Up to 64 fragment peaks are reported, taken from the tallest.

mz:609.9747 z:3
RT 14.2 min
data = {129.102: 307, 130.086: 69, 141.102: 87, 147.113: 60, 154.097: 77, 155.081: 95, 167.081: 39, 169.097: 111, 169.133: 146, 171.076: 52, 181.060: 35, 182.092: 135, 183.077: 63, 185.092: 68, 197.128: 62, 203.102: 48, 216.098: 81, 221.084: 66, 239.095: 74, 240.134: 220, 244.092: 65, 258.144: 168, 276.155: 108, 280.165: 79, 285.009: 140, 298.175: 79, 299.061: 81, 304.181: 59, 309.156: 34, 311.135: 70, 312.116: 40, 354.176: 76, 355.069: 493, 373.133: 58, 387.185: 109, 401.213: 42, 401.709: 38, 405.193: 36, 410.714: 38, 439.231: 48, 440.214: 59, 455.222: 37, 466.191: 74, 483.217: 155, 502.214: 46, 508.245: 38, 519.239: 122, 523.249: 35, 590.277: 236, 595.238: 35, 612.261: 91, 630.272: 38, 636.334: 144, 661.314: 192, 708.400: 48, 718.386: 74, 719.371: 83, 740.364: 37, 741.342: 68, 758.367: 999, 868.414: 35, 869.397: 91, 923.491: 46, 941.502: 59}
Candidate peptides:
1) QAEKPVTTSQPAANEEK (confidence 0.90)
Modifications: none
Monoisotopic mass: 1826.9010 Da
Matched intensity: 69%
Bond coverage: 7 of 16
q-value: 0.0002
Protein match: Putative plasmid stability protein (BG04_5842, A0A0B6AL39)
Protein positions: 132-148
Species: Priestia megaterium
Order not fixed by the main ion series: Q1-Q10
What each peak is:
  129.10 y1-H2O
  130.09 y1-NH3
  141.10 int. PA-CO
  147.11 y1
  169.10 int. PA
  169.13 int. PV-CO
  182.09 b2-H2O
  183.08 b2-NH3
  197.13 int. PV
  203.10 y3^2+
  216.10 int. SQ
  240.13 int. PAA
  244.09 int. NE
  258.14 y2-H2O
  276.16 y2
  280.17 int. PVT-H2O
  298.18 int. PVT
  311.14 b3-H2O
  312.12 b3-NH3
  354.18 int. PAAN
  373.13 int. NEE
  387.19 y3-H2O
  405.19 y3
  439.23 b4-H2O
  440.21 b4-NH3
  483.22 int. PAANE
  502.21 y4-NH3
  519.24 y4
  590.28 y5
  612.26 int. PAANEE
  636.33 b6-NH3
  661.31 y6
  741.34 y7-NH3
  758.37 y7
  868.41 y8-H2O
  869.40 y8-NH3

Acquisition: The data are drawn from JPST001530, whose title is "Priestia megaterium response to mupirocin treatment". The biological source of the sample is Priestia megaterium NBRC 15308 = ATCC 14581. Conditions of this sample: strain: NBRC 15308 (ATCC 14581). Digest: trypsin. MS used: Q Exactive.